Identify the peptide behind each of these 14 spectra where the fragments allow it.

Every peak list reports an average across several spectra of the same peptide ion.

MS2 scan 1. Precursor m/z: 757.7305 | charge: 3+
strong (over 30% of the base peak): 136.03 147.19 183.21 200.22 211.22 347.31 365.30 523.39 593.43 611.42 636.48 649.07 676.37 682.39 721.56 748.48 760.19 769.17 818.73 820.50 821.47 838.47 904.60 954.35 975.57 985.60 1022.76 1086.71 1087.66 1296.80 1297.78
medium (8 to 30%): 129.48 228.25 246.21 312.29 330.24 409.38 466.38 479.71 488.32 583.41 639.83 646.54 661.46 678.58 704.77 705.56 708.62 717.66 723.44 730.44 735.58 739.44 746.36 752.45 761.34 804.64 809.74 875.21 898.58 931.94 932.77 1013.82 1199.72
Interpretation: NIHTDGTVHPLTSYVINYVK [secure]
Molecular formula: C103H159N27O31
Cleavages seen: 16 of 19
Peak annotations: {"147.19": "y1", "246.21": "y2", "409.38": "y3", "523.39": "y4", "636.48": "y5", "735.58": "y6", "898.58": "y7", "985.60": "y8", "1086.71": "y9", "1199.72": "y10", "1296.80": "y11", "649.07": "y11(2+)", "717.66": "y12(2+)", "954.35": "y17(2+)", "1022.76": "y18(2+)", "682.39": "y18(3+)", "228.25": "b2", "365.30": "b3", "183.21": "b3(2+)", "466.38": "b4", "739.44": "b7", "838.47": "b8", "975.57": "b9", "488.32": "b9(2+)", "593.43": "b11(2+)", "769.17": "b14(2+)", "818.73": "b15(2+)", "875.21": "b16(2+)", "931.94": "b17(2+)", "708.62": "y12-H2O(2+)", "211.22": "b2-NH3", "820.50": "b8-H2O", "678.58": "b13-H2O(2+)", "200.22": "a2", "1013.82": "b18(2+) or y18-H2O(2+)", "136.03": "imm Y", "821.47": "b8-H2O iso1", "1087.66": "y9 iso1", "1297.78": "y11 iso1"}

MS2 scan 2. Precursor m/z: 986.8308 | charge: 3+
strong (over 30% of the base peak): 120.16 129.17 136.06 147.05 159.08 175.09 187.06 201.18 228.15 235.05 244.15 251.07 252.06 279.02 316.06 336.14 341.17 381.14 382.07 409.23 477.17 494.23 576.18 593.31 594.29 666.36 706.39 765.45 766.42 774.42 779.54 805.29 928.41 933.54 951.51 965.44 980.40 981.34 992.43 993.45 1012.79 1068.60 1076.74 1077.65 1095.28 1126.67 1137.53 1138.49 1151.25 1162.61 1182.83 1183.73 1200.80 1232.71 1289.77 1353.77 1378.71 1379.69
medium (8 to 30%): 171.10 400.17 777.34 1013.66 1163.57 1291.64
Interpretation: NHELVLVQGM[Oxidation]N[Deamidated]LVDEIWGDARPNPPK [favoured] or NHELVLVQ[Deamidated]GM[Oxidation]NLVDEIWGDARPNPPK [outside chance]
Positional isomers that this scan does not fully resolve.
Peak annotations for the leading candidate: {"147.05": "y1", "244.15": "y2", "341.17": "y3", "171.10": "y3(2+)", "779.54": "y7", "951.51": "y9", "1379.69": "y12", "1077.65": "y19(2+)", "1183.73": "y21(2+)", "1289.77": "y23(2+)", "252.06": "b2", "381.14": "b3", "494.23": "b4", "593.31": "b5", "706.39": "b6", "933.54": "b8", "777.34": "a7", "1137.53": "y10 or b10", "159.08": "imm W", "382.07": "b3 iso1"}

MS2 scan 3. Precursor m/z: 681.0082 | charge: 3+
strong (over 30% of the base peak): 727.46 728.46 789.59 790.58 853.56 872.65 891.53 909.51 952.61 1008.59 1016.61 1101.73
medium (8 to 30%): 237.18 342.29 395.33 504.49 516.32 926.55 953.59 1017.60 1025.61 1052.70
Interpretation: QAVPHETYVYFM[Oxidation]DLLAK [uncertain]
Peak annotations: {"853.56": "y7", "1016.61": "y8", "926.55": "b8", "1025.61": "b9", "516.32": "b5-NH3", "504.49": "b9-H2O(2+)", "1017.60": "y8 iso1"}

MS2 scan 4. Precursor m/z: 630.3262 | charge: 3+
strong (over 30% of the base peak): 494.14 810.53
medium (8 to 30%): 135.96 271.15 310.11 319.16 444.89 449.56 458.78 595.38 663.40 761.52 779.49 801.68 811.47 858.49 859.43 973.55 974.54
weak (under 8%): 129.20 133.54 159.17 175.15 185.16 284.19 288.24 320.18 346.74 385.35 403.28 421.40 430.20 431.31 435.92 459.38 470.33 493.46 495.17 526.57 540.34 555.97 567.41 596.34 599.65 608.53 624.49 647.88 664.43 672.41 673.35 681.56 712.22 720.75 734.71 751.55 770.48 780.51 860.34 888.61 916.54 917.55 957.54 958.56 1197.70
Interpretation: MRPPLPSHYFGNAVFR [secure]
Molecular formula: C88H129N25O20S
Cleavages seen: 10 of 15
Peak annotations: {"175.15": "y1", "421.40": "y3", "663.40": "y6", "810.53": "y7", "973.55": "y8", "555.97": "y9(2+)", "1197.70": "y10", "647.88": "y11(2+)", "801.68": "y14(2+)", "288.24": "b2", "385.35": "b3", "595.38": "b5", "346.74": "b6(2+)", "779.49": "b7", "916.54": "b8", "458.78": "b8(2+)", "540.34": "b9(2+)", "403.28": "y3-H2O", "271.15": "b2-NH3", "761.52": "b7-H2O", "567.41": "a5", "596.34": "b5 iso1", "780.51": "b7 iso1", "811.47": "y7 iso1", "917.55": "b8 iso1", "974.54": "y8 iso1"}

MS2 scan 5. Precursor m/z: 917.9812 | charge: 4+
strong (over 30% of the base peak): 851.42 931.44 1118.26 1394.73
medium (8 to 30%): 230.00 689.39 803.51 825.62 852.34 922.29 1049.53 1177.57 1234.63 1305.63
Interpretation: LVSFHPVAPTQGAQ[Deamidated]TSTSEVHVHNLVIEQSLVSR [favoured] or LVSFHPVAPTQGAQTSTSEVHVHN[Deamidated]LVIEQSLVSR [outside chance] or LVSFHPVAPTQ[Deamidated]GAQTSTSEVHVHNLVIEQSLVSR [outside chance]
Positional isomers that this scan does not fully resolve.
Peak annotations for the leading candidate: {"689.39": "y6", "931.44": "y8", "1394.73": "y12", "1118.26": "y20(2+)", "851.42": "b8", "1049.53": "b10", "1177.57": "b11", "1234.63": "b12", "1305.63": "b13", "852.34": "b8 iso1"}

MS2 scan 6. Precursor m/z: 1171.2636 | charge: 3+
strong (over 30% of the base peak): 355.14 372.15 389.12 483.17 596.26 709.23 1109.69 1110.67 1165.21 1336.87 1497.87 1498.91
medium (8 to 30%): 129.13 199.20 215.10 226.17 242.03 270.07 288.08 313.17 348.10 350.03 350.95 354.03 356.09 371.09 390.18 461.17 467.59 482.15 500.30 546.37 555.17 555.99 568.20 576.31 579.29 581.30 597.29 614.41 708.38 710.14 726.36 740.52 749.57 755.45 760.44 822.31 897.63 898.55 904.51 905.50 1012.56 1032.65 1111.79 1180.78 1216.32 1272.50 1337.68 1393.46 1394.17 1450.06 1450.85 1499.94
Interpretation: QNEQLLILQ[Deamidated]AGLDNLKDENESLQGSLADLNSK [outside chance] or QNEQLLILQAGLDNLKDEN[Deamidated]ESLQGSLADLNSK [outside chance] or QNEQLLILQAGLDN[Deamidated]LKDENESLQGSLADLNSK [outside chance]
Positional isomers that this scan does not fully resolve.
Peak annotations for the leading candidate: {"348.10": "y3", "461.17": "y4", "576.31": "y5", "760.44": "y7", "904.51": "y9", "1032.65": "y10", "1180.78": "y22(2+)", "1216.32": "y23(2+)", "1336.87": "y25(2+)", "1394.17": "y26(2+)", "1450.06": "y27(2+)", "372.15": "b3", "500.30": "b4", "726.36": "b6", "129.13": "y1-H2O", "1497.87": "y28-H2O(2+)", "354.03": "b3-H2O", "355.14": "b3-NH3", "482.15": "b4-H2O", "483.17": "b4-NH3", "596.26": "b5-NH3", "708.38": "b6-H2O", "709.23": "b6-NH3", "822.31": "b7-NH3", "215.10": "a2", "1165.21": "precursor-H2O(3+)", "356.09": "b3-NH3 iso1", "597.29": "b5-NH3 iso1", "710.14": "b6-NH3 iso1"}

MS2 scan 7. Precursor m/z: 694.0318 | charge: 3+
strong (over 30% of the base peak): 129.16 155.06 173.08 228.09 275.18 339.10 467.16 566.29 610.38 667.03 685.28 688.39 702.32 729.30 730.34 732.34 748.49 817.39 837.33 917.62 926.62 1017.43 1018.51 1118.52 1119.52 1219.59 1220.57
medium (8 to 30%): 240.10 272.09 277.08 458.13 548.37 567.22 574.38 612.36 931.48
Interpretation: QVQEVYLTTSLDQ[Deamidated]EGIKK [favoured] or Q[Deamidated]VQEVYLTTSLDQEGIKK [outside chance] or QVQ[Deamidated]EVYLTTSLDQEGIKK [outside chance]
Positional isomers that this scan does not fully resolve.
Peak annotations for the leading candidate: {"275.18": "y2", "574.38": "y5", "931.48": "y8", "228.09": "b2", "129.16": "y1-H2O", "612.36": "y16-H2O(3+)", "339.10": "b3-NH3", "467.16": "b4-H2O", "729.30": "b6-H2O", "566.29": "b5-H2O or b10-H2O(2+)", "688.39": "precursor-H2O(3+)"}

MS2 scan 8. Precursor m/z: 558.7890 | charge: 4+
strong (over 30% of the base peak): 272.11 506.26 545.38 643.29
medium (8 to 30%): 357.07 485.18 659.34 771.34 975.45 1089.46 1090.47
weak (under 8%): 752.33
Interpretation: NLEQVVSM[Oxidation]ILNGFQHPHPR [probable]
Molecular formula: C98H154N30O28S
Cleavages seen: 8 of 18
Peak annotations: {"272.11": "y2", "506.26": "y4", "643.29": "y5", "771.34": "y6", "975.45": "y8", "1089.46": "y9", "545.38": "y9(2+)", "357.07": "b3", "485.18": "b4", "752.33": "b7-H2O", "1090.47": "y9 iso1"}

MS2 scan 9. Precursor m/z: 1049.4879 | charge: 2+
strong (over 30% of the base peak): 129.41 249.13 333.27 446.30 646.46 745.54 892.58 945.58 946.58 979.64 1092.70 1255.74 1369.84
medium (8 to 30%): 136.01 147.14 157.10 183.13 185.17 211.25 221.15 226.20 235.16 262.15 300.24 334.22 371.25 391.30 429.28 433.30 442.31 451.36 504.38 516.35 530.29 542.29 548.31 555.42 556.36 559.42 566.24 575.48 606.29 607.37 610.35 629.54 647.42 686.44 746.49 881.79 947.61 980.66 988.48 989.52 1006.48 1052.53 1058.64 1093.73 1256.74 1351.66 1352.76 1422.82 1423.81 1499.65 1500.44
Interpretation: M[Oxidation]TSDDYNYISFVSLLADK [secure]
Molecular formula: C93H140N20O33S
Cleavages seen: 14 of 17
Peak annotations: {"147.14": "y1", "262.15": "y2", "333.27": "y3", "446.30": "y4", "559.42": "y5", "646.46": "y6", "745.54": "y7", "892.58": "y8", "979.64": "y9", "1092.70": "y10", "1255.74": "y11", "1369.84": "y12", "249.13": "b2", "566.24": "b5", "1006.48": "b8", "429.28": "y4-NH3", "542.29": "y5-NH3", "1352.76": "y12-NH3", "433.30": "b4-H2O", "548.31": "b5-H2O", "988.48": "b8-H2O", "221.15": "a2", "136.01": "imm Y", "647.42": "y6 iso1", "746.49": "y7 iso1", "980.66": "y9 iso1", "1093.73": "y10 iso1", "1256.74": "y11 iso1"}

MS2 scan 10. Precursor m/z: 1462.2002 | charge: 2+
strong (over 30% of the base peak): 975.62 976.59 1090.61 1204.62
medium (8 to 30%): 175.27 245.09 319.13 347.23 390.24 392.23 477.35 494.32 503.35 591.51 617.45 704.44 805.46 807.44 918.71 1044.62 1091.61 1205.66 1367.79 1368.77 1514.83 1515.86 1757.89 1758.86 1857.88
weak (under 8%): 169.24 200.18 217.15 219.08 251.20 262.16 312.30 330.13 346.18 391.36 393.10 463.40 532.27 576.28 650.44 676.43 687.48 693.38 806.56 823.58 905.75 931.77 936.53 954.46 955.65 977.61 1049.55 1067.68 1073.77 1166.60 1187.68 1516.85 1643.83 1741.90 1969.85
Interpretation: LMFAQFSELVNEFYNN[Deamidated]GLTSNLAGSR [secure]
Molecular formula: C130H195N33O42S
Cleavages seen: 22 of 25
Protein: Phenylalanine/tyrosine ammonia-lyase (PAL1, Q8VXG7)
Residues: 409-434
Peak annotations: {"175.27": "y1", "262.16": "y2", "319.13": "y3", "390.24": "y4", "503.35": "y5", "617.45": "y6", "704.44": "y7", "805.46": "y8", "918.71": "y9", "975.62": "y10", "1090.61": "y11", "1204.62": "y12", "1367.79": "y13", "1514.83": "y14", "1643.83": "y15", "1757.89": "y16", "245.09": "b2", "392.23": "b3", "463.40": "b4", "591.51": "b5", "954.46": "b8", "1067.68": "b9", "1166.60": "b10", "687.48": "y7-NH3", "1187.68": "y12-NH3", "807.44": "b7-H2O", "936.53": "b8-H2O", "1049.55": "b9-H2O", "217.15": "a2", "391.36": "y4 iso1", "393.10": "b3 iso1", "806.56": "y8 iso1", "976.59": "y10 iso1", "1091.61": "y11 iso1", "1205.66": "y12 iso1", "1368.77": "y13 iso1", "1515.86": "y14 iso1", "1758.86": "y16 iso1"}

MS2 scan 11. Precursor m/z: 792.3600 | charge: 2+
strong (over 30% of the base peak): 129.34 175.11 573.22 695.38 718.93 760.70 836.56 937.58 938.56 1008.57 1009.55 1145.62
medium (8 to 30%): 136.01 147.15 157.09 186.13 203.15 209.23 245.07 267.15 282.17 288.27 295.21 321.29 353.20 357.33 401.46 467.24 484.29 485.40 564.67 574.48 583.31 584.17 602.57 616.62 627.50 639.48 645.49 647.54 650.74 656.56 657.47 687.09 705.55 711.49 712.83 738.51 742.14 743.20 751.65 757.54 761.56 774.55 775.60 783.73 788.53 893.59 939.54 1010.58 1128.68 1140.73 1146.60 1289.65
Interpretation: M[Oxidation]FGSHATMMANTLR [secure]
Molecular formula: C65H106N20O20S3
Cleavages seen: 10 of 13
Peak annotations: {"175.11": "y1", "288.27": "y2", "574.48": "y5", "705.55": "y6", "836.56": "y7", "937.58": "y8", "1008.57": "y9", "1145.62": "y10", "573.22": "y10(2+)", "1289.65": "y12", "645.49": "y12(2+)", "718.93": "y13(2+)", "295.21": "b2", "647.54": "b6", "157.09": "y1-H2O", "485.40": "y4-H2O", "1128.68": "y10-NH3", "267.15": "a2", "783.73": "precursor-H2O(2+)", "938.56": "y8 iso1", "1009.55": "y9 iso1", "1146.60": "y10 iso1"}

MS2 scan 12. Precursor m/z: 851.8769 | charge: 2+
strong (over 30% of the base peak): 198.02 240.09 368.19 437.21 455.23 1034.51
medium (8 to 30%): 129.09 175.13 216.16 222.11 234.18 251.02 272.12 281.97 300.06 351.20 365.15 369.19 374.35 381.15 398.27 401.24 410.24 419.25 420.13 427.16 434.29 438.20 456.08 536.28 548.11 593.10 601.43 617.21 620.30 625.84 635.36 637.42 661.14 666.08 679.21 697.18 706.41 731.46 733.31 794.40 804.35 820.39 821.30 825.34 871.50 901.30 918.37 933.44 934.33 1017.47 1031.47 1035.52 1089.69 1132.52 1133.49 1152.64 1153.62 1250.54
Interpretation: QQQSVTLNASNS[Phospho]MSK [probable] or QQQSVTLNAS[Phospho]NSMSK [outside chance] or QQQSVTLNASNSMS[Phospho]K [outside chance]
Positional isomers that this scan does not fully resolve.
Molecular formula: C64H112N21O29PS
Cleavages seen: 7 of 14
Peak annotations for the leading candidate: {"234.18": "y2", "365.15": "y3", "733.31": "y6", "804.35": "y7", "918.37": "y8", "1031.47": "y9", "1132.52": "y10", "129.09": "y1-H2O", "216.16": "y2-H2O", "434.29": "y4-H3PO4", "548.11": "y5-H3PO4", "635.36": "y6-H3PO4", "706.41": "y7-H3PO4", "820.39": "y8-H3PO4", "901.30": "y8-NH3", "933.44": "y9-H3PO4", "1034.51": "y10-H3PO4", "240.09": "b2-NH3", "368.19": "b3-NH3", "455.23": "b4-NH3", "369.19": "b3-NH3 iso1", "456.08": "b4-NH3 iso1", "821.30": "y8-H3PO4 iso1", "934.33": "y9-H3PO4 iso1", "1035.52": "y10-H3PO4 iso1"}

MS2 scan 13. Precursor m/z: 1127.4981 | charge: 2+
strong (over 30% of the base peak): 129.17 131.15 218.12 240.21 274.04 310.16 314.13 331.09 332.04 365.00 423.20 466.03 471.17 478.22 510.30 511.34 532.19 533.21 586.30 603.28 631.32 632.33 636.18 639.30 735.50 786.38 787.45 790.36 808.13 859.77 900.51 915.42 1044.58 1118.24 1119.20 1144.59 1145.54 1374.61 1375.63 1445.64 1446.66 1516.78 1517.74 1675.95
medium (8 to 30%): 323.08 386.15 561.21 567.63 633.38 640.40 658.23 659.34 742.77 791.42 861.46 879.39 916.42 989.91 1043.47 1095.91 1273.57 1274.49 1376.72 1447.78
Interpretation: LC[Carbamidomethyl]GM[Oxidation]TGTAATETQ[Deamidated]EFESIYK [secure]
Molecular formula: C95H148N22O37S2
Cleavages seen: 17 of 19
Peak annotations: {"310.16": "y2", "423.20": "y3", "510.30": "y4", "639.30": "y5", "786.38": "y6", "915.42": "y7", "1044.58": "y8", "1145.54": "y9", "1274.49": "y10", "1375.63": "y11", "1446.66": "y12", "1517.74": "y13", "1675.95": "y15", "274.04": "b2", "331.09": "b3", "478.22": "b4", "636.18": "b6", "879.39": "b9", "129.17": "y1-H2O", "561.21": "b5-H2O", "790.36": "b8-H2O", "861.46": "b9-H2O", "1118.24": "precursor-H2O(2+)", "791.42": "b8-H2O iso1", "916.42": "y7 iso1", "1376.72": "y11 iso1", "1447.78": "y12 iso1"}

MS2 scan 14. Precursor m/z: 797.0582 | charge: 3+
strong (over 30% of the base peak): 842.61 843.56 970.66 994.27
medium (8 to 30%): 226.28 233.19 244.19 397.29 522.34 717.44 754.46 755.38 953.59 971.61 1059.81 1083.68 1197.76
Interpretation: LGTMFGC[Carbamidomethyl]DM[Oxidation]YNIKPDLVSIAK [probable]
Molecular formula: C105H169N25O32S3
Cleavages seen: 7 of 20
Peak annotations: {"842.61": "y8", "970.66": "y9", "1083.68": "y10", "1197.76": "y11", "754.46": "y13(2+)", "994.27": "y17(2+)", "1059.81": "y18(2+)", "953.59": "y9-NH3", "244.19": "a3", "522.34": "a5", "843.56": "y8 iso1", "971.61": "y9 iso1"}

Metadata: The specimen is from Zea mays. Peptide fragmentation: HCD. Low-resolution MS/MS; allow 0.5 m/z on fragment masses.